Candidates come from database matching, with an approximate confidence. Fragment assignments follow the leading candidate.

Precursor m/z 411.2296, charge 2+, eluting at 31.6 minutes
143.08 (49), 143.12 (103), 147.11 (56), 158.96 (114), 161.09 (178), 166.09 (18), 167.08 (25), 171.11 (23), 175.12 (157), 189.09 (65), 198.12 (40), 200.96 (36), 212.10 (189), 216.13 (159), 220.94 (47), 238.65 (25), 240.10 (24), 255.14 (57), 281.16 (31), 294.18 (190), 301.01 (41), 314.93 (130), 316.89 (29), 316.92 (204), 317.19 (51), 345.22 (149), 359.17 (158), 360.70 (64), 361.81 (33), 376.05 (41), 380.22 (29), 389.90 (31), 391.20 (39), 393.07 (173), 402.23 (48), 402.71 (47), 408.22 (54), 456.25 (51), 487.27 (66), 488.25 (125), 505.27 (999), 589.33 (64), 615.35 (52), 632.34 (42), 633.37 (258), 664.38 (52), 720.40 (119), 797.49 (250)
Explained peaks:
147.11	y1
294.18	y2
408.22	y3
505.27	y4
633.37	y5
317.19	y5(2+)
720.40	y6
360.70	y6(2+)
189.09	b2
391.20	y3-NH3
487.27	y4-H2O
161.09	a2
198.12	int. SK-H2O
212.10	int. PN
216.13	int. SK
359.17	int. PNF
Possible peptides: {"TSKPNFK": 0.99}
Calculated monoisotopic mass: 820.4443 Da
Precursor error: +0.4 ppm
Matched intensity: 54%
Backbone bonds with an ion: 6 of 6
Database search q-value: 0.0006
Protein: Senataxin (Setx, A0A8I5ZYQ6)

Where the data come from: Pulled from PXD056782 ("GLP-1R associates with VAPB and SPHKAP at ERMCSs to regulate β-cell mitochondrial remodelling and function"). Source organism: Rattus norvegicus. The proteins had been digested by trypsin. Setup: Q Exactive, HCD.